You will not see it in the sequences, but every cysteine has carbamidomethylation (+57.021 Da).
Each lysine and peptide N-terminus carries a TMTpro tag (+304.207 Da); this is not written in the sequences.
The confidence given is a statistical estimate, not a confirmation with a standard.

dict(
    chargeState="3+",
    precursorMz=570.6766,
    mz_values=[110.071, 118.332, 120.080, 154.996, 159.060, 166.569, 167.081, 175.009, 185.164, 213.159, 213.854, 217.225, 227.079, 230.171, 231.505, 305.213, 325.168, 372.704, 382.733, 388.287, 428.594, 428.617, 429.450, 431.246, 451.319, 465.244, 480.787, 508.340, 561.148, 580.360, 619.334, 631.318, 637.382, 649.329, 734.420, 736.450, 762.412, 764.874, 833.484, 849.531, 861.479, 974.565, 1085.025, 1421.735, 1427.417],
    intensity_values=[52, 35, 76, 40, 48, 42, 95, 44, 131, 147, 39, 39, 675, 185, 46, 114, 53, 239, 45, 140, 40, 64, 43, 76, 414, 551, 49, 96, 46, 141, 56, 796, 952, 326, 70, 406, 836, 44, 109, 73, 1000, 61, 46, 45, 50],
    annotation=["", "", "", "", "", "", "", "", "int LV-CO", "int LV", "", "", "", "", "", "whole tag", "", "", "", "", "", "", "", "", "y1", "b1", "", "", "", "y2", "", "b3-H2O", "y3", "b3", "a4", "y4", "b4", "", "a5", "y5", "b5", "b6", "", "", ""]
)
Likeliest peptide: CPSLVIVGEK 0.99
Formula: C64[13C]14H134N14[15N]4O21S
Calculated monoisotopic mass: 1709.0043 Da
Precursor error: +2.2 ppm
Share of listed intensity explained: 71%
Cleavages seen: 8 of 9
Measured neutral mass: 1709.008 Da

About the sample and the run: The sample was digested using trypsin. These spectra were measured on Orbitrap Exploris 480. Fragment peaks have been charge-reduced to 1+ wherever their charge could be determined.